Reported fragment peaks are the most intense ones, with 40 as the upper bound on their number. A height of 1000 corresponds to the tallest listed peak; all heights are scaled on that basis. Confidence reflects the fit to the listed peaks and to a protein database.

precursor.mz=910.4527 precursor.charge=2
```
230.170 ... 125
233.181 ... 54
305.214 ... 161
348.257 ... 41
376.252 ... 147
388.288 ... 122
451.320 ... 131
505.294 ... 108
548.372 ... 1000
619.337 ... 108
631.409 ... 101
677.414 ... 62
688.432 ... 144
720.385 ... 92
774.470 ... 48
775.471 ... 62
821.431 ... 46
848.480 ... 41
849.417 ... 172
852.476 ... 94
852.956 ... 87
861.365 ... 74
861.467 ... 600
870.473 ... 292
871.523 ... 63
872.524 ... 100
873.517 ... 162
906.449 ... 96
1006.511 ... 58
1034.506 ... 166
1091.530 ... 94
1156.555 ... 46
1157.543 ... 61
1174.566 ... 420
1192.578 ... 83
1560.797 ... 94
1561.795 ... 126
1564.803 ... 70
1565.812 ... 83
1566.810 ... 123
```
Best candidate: (tmtpro)-AENTEGQGT(ph)PK(tmtpro)
Confidence in the match: high, 90%
Monoisotopic mass: 1818.9010 Da
Share of listed intensity explained: 63%
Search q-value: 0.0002
Protein: DnaJ homolog subfamily C member 17 (DNAJC17, Q9NVM6)
Protein positions: 162-172
Species: Homo sapiens
Peak identities: [(305.21, "cleaved tag"), (348.26, "a1"), (376.25, "b1"), (451.32, "y1"), (505.29, "b2"), (548.37, "y2"), (619.34, "b3"), (631.41, "y3-H3PO4"), (688.43, "y4-H3PO4"), (720.39, "b4"), (861.47, "parent-H3PO4²⁺"), (873.52, "y6-H3PO4"), (906.45, "b6"), (1006.51, "a7"), (1034.51, "b7"), (1091.53, "b8"), (1174.57, "b9-H3PO4")]

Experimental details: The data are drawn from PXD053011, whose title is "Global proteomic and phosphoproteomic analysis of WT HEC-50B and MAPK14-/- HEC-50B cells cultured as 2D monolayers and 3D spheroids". The analysed material came from Homo sapiens. Recorded for this sample: strain: HEC-50B; material: cells; time: 12 days culture; extract: phosphopeptides (Fe-NTA enrichment); mixed conditions: wild type and MAPK14 knockout, 2D monolayer and 3D spheroid; fraction: 1. Protease used: trypsin. Precursors were fragmented using HCD; instrument: Orbitrap Exploris 480.